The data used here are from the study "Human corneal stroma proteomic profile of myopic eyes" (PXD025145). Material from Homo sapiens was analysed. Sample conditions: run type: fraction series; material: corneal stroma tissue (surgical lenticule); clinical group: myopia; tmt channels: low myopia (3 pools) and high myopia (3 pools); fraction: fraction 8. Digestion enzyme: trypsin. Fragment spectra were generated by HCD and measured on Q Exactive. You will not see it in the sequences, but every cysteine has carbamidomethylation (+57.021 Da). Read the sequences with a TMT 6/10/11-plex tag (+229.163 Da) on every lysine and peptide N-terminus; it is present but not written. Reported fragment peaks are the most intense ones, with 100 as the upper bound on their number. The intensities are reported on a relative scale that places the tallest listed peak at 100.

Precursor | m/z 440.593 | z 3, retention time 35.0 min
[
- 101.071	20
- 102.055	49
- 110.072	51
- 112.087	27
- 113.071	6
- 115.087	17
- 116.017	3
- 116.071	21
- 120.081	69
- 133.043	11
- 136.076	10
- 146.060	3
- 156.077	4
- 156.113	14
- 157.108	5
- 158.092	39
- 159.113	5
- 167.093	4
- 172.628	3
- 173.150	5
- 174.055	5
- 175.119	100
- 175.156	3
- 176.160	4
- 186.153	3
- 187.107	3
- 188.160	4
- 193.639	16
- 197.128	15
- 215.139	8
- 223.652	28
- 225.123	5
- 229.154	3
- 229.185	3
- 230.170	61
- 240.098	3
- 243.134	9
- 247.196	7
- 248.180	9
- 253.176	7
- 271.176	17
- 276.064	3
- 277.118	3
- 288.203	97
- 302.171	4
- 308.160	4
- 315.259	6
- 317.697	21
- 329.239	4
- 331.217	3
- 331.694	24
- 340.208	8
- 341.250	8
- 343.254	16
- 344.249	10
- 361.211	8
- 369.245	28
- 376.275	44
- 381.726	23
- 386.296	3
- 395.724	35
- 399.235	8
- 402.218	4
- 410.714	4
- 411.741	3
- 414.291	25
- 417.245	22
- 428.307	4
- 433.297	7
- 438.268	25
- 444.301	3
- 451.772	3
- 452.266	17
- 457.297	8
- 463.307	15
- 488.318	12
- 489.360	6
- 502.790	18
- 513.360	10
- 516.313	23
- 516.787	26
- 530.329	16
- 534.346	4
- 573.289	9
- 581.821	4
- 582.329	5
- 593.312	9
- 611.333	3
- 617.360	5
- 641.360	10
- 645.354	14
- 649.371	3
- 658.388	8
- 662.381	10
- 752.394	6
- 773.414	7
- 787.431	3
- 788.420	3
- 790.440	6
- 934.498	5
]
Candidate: RFEQLELR, probability 99%
PTMs: only the fixed ones | Formula: C56[13C]4H99N16[15N]O16 | Calculated mass: 1318.7560 Da | Explained intensity: 54% | Bond coverage: 7 of 7 | Stretches of unproven order: none
Marked peaks:
101.071  immonium Q
102.055  immonium E
112.087  immonium R-NH3
120.081  immonium F
157.108  y1-H2O+
158.092  y1-NH3+
175.119  y1+
193.639  b1++
215.139  internal LE-CO
225.123  internal LE-H2O
230.170  tag ion
243.134  internal LE
271.176  y2-NH3+
277.118  internal FE
288.203  y2+
331.694  b3++
395.724  b4++
399.235  y3-H2O+
417.245  y3+
452.266  b5++
516.313  b2-NH3+
516.787  b6++
530.329  y4+
641.360  y5-NH3+
645.354  b3-NH3+
658.388  y5+
662.381  b3+
773.414  b4-NH3+
787.431  y6+
790.440  b4+
934.498  y7+